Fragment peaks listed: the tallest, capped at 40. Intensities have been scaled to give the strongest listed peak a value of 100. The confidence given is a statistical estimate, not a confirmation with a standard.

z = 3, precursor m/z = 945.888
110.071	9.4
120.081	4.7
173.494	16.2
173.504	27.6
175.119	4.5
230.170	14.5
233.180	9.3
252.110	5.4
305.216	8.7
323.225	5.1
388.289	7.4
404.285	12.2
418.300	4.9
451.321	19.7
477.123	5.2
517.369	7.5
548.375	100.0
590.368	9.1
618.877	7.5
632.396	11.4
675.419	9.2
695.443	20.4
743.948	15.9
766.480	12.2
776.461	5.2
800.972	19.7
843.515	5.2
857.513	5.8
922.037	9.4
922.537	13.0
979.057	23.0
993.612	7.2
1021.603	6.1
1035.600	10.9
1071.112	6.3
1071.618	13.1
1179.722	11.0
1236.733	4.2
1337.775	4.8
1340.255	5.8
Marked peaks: y1 = 451.321 | y2 = 548.375 | y3 = 695.443 | y4 = 766.480 | y6 = 993.612 | b1 = 404.285 | b2 = 517.369 | b3 = 632.396 | b5 = 1179.722 | b5++ = 590.368 | b6++ = 618.877 | b7++ = 675.419 | b8++ = 743.948 | b9++ = 800.972 | b10++ = 857.513 | b11++ = 922.037 | b12++ = 979.057 | b13++ = 1035.600 | b14++ = 1071.112 | int HN = 252.110 | imm(H) = 110.071 | imm(F) = 120.081 | intact tag = 305.216 | b11++ isotope = 922.537 | b14++ isotope = 1071.618
Peptide: (tmtpro)-VIDK(tmtpro)DGIHNLENIAFPK(tmtpro) (confident)
Monoisotopic mass: 2834.6476 Da
Backbone bonds with an ion: 15 of 16
Organism: Mus musculus

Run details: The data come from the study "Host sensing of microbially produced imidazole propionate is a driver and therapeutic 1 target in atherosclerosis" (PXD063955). Source species: Mus musculus. Proteins were cut into peptides with trypsin. MS/MS on Orbitrap Fusion, fragmentation by HCD.